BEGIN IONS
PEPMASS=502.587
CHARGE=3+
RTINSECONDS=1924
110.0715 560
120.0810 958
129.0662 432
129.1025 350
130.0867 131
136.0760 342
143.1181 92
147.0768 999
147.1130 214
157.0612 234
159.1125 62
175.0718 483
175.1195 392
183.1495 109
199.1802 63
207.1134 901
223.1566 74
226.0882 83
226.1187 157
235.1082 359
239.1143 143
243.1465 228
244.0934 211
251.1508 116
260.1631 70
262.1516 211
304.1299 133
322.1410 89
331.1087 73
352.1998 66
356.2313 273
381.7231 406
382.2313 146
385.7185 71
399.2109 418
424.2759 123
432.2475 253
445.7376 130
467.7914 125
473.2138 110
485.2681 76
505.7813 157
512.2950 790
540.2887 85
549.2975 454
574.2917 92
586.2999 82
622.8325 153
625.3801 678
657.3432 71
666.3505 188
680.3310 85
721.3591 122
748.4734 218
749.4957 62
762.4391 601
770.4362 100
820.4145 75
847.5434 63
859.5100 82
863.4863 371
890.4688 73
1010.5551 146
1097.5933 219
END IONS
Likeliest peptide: SSSFSFTHILHSR (uncertain, 50%); else SSSFSFTHLLHSR (uncertain, 50%)
Mass alone cannot separate the I and L versions.
Fragment ions (first sequence): 175.12 is y1, 262.15 is y2, 399.21 is y3, 512.30 is y4, 625.38 is y5, 762.44 is y6, 381.72 is y6(2+), 863.49 is y7, 432.25 is y7(2+), 1010.56 is y8, 505.78 is y8(2+), 1097.59 is y9, 549.30 is y9(2+), 622.83 is y10(2+), 666.35 is y11(2+), 175.07 is b2, 540.29 is y9-H2O(2+), 657.34 is y11-H2O(2+), 157.06 is b2-H2O, 244.09 is b3-H2O, 147.08 is a2, 207.11 is int(SF-CO), 223.16 is int(HI-CO), 235.11 is int(SF), 239.11 is int(TH), 251.15 is int(HI), 304.13 is int(SSF-H2O), 322.14 is int(SSF), 352.20 is int(THI), 473.21 is int(SFTH), 110.07 is imm(H), 120.08 is imm(F)

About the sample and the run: Enzyme: trypsin. Fragmentation was carried out by HCD.